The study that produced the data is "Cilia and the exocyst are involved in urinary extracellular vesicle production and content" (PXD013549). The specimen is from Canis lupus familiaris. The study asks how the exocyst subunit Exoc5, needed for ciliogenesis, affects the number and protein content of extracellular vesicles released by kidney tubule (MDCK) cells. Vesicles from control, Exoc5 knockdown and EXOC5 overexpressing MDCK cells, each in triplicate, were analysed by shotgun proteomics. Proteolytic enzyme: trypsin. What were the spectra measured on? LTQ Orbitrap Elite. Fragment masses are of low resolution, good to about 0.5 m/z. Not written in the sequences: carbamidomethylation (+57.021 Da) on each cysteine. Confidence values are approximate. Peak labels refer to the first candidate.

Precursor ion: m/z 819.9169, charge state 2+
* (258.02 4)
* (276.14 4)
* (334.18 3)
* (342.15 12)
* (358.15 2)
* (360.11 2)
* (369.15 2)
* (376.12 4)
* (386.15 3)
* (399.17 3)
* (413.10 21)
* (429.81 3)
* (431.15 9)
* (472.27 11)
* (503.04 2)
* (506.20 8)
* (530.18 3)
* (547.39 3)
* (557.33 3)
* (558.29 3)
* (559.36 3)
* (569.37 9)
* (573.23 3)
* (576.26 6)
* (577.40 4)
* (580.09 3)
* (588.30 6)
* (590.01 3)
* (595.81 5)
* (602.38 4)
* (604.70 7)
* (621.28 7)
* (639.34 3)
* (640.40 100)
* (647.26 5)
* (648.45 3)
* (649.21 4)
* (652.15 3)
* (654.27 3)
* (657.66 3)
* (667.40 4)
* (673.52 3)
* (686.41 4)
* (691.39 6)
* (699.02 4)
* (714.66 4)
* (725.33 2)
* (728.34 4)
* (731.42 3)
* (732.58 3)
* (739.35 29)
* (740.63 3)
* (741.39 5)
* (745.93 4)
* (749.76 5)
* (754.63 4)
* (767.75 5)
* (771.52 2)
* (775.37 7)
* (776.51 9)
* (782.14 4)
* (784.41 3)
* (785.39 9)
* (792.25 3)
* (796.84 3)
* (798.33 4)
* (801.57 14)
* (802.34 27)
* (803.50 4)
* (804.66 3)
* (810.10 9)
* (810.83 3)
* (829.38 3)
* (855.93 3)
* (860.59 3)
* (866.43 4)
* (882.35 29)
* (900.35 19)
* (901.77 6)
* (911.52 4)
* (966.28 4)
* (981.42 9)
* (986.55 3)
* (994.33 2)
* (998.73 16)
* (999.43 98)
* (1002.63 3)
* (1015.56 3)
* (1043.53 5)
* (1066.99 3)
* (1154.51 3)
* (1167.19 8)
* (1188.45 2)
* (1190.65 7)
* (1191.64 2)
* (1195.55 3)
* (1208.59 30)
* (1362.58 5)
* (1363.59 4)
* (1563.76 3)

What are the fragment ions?
m/z 276.14: y2 +EK
m/z 472.27: y4 +PV
m/z 640.40: y6 +PA
m/z 739.35: y7 +V
m/z 911.52: y9 +TA
m/z 1208.59: y12 +PAE
m/z 360.11: b3 +[+42.0106]-SET
m/z 431.15: b4 +A
m/z 728.34: b7 +PAE
m/z 829.38: b8 +T
m/z 900.35: b9 +A
m/z 999.43: b10 +V
m/z 358.15: y3-NH3
m/z 1190.65: y12-H2O
m/z 1362.58: y14-H2O
m/z 342.15: b3-H2O
m/z 413.10: b4-H2O
m/z 882.35: b9-H2O
m/z 981.42: b10-H2O

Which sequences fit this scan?
[+42.0106]-SETAPAETAVPAPVEK (almost certain)